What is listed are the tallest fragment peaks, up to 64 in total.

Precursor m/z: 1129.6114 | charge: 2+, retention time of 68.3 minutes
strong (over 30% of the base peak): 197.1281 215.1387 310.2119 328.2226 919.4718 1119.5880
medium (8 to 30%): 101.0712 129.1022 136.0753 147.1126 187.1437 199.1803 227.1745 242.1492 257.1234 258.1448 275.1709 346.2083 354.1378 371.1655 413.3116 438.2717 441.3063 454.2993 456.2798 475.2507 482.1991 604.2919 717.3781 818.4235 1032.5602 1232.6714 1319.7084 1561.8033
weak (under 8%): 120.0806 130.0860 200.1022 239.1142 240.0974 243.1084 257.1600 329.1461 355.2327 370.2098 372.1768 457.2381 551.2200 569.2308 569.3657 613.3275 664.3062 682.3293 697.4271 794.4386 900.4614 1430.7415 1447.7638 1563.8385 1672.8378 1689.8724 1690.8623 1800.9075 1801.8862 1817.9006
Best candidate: ITLIQQNQSISITTLEEAQK
ID confidence: high, 99%
Mods: none | Calculated mass: 2257.2165 Da | Share of listed intensity explained: 87% | Source protein: Mitochondrial translation initiation factor 3, isoform C (mIF3, A0A384ZD34) | Residues: 59-78
Labelled peaks:
147.1126: y1 +K
275.1709: y2 +Q
346.2083: y3 +A
475.2507: y4 +E
604.2919: y5 +E
717.3781: y6 +L
818.4235: y7 +T
919.4718: y8 +T
1032.5602: y9 +I
1119.5880: y10 +S
1232.6714: y11 +I
1319.7084: y12 +S
1447.7638: y13 +Q
1561.8033: y14 +N
1689.8724: y15 +Q
215.1387: b2 +IT
328.2226: b3 +L
441.3063: b4 +I
569.3657: b5 +Q
697.4271: b6 +Q
129.1022: y1-H2O
130.0860: y1-NH3
257.1600: y2-H2O
258.1448: y2-NH3
457.2381: y4-H2O
1430.7415: y13-NH3
1672.8378: y15-NH3
1800.9075: y16-NH3
900.4614: y16-H2O++
197.1281: b2-H2O
310.2119: b3-H2O
794.4386: b7-NH3
187.1437: a2
413.3116: a4
199.1803: LI-CO internal
200.1022: AQ internal
227.1745: LI internal
242.1492: IQ internal
243.1084: QN internal
257.1234: QQ internal
329.1461: EAQ internal
355.2327: LIQ internal
370.2098: IQQ internal
371.1655: QQN internal
372.1768: LEE internal
456.2798: TLIQ internal
101.0712: immonium Q
1690.8623: y15 13C

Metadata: The sample derives from Drosophila melanogaster. The protein sample was treated with trypsin for digestion. Peptides were fragmented with HCD and the spectra were recorded on Q Exactive.